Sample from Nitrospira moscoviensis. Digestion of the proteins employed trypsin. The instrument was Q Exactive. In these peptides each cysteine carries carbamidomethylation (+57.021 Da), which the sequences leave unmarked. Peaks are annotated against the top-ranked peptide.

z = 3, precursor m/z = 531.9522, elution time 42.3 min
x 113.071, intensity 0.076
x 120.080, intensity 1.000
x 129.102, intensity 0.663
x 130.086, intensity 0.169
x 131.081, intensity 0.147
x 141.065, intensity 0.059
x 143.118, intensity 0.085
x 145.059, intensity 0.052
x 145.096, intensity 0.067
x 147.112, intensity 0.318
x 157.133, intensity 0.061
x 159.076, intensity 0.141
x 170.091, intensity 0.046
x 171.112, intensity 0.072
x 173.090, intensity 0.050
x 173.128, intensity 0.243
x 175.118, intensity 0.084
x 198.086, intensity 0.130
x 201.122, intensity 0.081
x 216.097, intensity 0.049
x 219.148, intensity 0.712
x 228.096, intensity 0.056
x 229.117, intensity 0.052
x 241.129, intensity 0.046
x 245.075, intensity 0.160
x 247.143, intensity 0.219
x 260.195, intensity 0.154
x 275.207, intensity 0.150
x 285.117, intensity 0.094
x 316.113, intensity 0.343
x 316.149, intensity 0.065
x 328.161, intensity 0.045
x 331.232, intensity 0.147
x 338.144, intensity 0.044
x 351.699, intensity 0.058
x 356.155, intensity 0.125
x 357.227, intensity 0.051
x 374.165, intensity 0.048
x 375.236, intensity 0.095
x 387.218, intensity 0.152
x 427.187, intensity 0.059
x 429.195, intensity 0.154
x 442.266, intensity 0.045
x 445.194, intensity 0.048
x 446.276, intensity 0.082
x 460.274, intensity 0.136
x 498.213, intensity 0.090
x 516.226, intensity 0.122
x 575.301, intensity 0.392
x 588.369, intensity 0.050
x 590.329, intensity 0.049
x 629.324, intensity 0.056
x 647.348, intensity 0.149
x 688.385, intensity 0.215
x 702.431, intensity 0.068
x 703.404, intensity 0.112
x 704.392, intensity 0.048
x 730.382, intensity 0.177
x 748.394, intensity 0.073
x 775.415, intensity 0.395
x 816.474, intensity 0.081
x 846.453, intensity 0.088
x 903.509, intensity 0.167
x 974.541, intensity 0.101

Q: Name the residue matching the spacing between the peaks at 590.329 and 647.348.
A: That is a gap of 57.019, so it matches glycine (G) (residue mass 57.021).

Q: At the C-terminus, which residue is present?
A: Lysine, symbol K.

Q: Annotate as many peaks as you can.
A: 120.080: imm. F, 129.102: y1-H2O+, 130.086: y1-NH3+, 147.112: y1+, 198.086: int(ASG-H2O), 216.097: int(ASG), 260.195: y2+, 316.113: int(DEA), 316.149: int(SLD), 331.232: y3+, 357.227: b3-H2O+, 375.236: b3+, 429.195: int(LDEA), 442.266: y4-H2O+, 445.194: int(SLDE), 446.276: b4+, 460.274: y4+, 575.301: y5+, 590.329: b6+, 647.348: b7+, 688.385: y6+, 730.382: b8-H2O+, 748.394: b8+, 775.415: y7+, 846.453: y8+

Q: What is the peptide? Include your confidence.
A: KFVASGGTASLDEAIK - good, 90%

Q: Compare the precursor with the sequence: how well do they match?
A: The computed m/z is 531.9543; the error is therefore -3.9 ppm.

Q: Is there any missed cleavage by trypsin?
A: Yes: after K1 (1 in all).